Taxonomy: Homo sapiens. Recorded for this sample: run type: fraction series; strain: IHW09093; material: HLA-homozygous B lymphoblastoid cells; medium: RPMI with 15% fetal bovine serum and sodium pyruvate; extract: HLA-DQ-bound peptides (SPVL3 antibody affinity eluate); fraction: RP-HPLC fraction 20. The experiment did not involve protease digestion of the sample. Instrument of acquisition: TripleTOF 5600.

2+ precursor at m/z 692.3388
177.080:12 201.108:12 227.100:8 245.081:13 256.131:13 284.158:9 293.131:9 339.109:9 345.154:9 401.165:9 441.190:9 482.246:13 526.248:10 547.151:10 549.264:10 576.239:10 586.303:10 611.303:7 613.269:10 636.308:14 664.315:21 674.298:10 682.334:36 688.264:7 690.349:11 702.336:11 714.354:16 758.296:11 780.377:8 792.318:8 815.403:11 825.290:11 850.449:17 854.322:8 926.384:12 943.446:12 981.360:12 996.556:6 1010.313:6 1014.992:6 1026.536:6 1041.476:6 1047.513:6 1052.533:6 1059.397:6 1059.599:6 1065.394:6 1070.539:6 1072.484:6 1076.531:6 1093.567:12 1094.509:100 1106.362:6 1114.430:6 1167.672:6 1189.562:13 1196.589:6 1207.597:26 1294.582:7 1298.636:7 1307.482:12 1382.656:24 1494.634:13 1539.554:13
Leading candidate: SPEPASLPAEDISA 99%
Modifications: none
Elemental formula: C59H94N14O24
Calculated mass: 1382.6565 Da
Matched intensity: 39%
Backbone bonds with an ion: 7 of 13
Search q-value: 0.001
Protein match: Sorting nexin-2 (SNX2, O60749)
Protein positions: 41-54
Species: Homo sapiens
Neutral mass: 1382.663 Da
Order not shown by the fragments: S1-E3, P4-S6, P8-A9, E10-D11
Peaks accounted for: 177.08 [y2+] | 256.13 [internal PAS] | 526.25 [internal PAEDI] | 664.32 [b7-H2O+] | 682.33 [b7+] | 702.34 [y7+] | 815.40 [y8+] | 850.45 [b9+] | 1052.53 [y11-H2O+] | 1070.54 [y11+] | 1076.53 [b11-H2O+] | 1094.51 [b11+] | 1189.56 [b12-H2O+] | 1207.60 [b12+] | 1294.58 [b13+]